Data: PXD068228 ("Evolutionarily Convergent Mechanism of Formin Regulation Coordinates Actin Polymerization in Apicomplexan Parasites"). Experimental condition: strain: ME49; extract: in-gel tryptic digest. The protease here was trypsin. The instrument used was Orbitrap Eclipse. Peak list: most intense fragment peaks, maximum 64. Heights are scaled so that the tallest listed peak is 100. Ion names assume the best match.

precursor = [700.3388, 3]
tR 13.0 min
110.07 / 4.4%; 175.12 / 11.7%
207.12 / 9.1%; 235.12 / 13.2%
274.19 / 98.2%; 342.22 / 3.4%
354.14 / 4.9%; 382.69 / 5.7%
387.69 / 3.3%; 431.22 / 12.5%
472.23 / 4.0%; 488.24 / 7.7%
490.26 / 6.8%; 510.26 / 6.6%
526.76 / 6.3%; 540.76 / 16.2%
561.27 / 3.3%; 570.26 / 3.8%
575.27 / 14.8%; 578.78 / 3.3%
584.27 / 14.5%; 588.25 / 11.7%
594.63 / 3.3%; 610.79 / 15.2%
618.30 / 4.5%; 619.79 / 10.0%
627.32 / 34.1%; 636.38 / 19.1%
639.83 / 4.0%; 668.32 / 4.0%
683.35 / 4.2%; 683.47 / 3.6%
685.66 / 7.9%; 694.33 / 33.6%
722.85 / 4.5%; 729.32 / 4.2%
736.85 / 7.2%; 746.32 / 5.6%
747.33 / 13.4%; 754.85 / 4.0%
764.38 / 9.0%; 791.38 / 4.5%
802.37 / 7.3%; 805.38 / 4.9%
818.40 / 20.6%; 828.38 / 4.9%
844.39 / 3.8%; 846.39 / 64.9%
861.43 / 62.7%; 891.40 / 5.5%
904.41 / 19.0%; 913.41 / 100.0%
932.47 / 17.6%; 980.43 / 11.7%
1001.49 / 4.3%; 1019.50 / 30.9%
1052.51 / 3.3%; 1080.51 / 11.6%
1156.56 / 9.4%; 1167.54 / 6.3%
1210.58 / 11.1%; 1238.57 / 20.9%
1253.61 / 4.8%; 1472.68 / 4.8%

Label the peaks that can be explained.
175.12 y1 +R
274.19 y2 +V
490.26 y4 +TD
627.32 y5 +H
764.38 y6 +H
382.69 y6²⁺
861.43 y7 +P
431.22 y7²⁺
932.47 y8 +A
1019.50 y9 +S
510.26 y9²⁺
1156.56 y10 +H
578.78 y10²⁺
1253.61 y11 +P
594.63 y16³⁺
747.33 b7
846.39 b8 +V
472.23 b9²⁺ +P
1080.51 b10 +H
540.76 b10²⁺
1167.54 b11 +S
584.27 b11²⁺
1238.57 b12 +A
619.79 b12²⁺
668.32 b13²⁺ +P
1472.68 b14 +H
736.85 b14²⁺
805.38 b15²⁺ +H
913.41 b17²⁺ +TD
1001.49 y9-H2O
570.26 y10-NH3²⁺
618.30 y11-H2O²⁺
729.32 b7-H2O
828.38 b8-H2O
575.27 b11-H2O²⁺
610.79 b12-H2O²⁺
904.41 b17-H2O²⁺
818.40 a8
1052.51 a10
1210.58 a12
694.33 p-H2O³⁺
207.12 internal-PH-CO
235.12 internal-PH
354.14 internal-HTD
588.25 internal-PHHTD
110.07 H immonium

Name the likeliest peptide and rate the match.
TTDRDGTVPHSAPHHTDVR
Probability correct: 0.99